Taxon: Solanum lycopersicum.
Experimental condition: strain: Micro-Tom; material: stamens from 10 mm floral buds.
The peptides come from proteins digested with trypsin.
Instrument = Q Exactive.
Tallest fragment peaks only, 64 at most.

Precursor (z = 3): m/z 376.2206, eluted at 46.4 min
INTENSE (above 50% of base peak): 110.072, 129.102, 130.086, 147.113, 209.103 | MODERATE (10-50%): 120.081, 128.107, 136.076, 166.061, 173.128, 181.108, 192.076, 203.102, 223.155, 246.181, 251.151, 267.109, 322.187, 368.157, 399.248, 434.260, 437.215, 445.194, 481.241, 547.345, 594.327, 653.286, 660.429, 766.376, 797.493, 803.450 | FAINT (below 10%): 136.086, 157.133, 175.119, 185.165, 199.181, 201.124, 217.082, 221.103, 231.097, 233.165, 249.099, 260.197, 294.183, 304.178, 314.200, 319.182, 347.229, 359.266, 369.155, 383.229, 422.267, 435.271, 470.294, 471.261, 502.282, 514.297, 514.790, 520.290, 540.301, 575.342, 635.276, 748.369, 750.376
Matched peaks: 147.113 [y1 +K], 260.197 [y2 +I], 347.229 [y3 +S], 434.260 [y4 +S], 547.345 [y5 +L], 660.429 [y6 +I], 797.493 [y7 +H], 399.248 [y7++], 514.297 [y9++ +TE], 201.124 [b2 +VT], 129.102 [y1-H2O], 130.086 [y1-NH3], 173.128 [a2], 203.102 [TE-CO internal], 223.155 [HI-CO internal], 231.097 [TE internal], 249.099 [EH-H2O internal], 251.151 [HI internal], 267.109 [EH internal], 368.157 [TEH internal], 481.241 [TEHI internal], 110.072 [immonium H]
Proposed peptide: VTEHILSSIK - very strong
Mods: none
Elemental formula: C50H87N13O16
Theoretical neutral mass: 1125.6394 Da
Mass error: +0.5 ppm
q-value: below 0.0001
Observed mass: 1125.640 Da
Order not shown by the fragments: none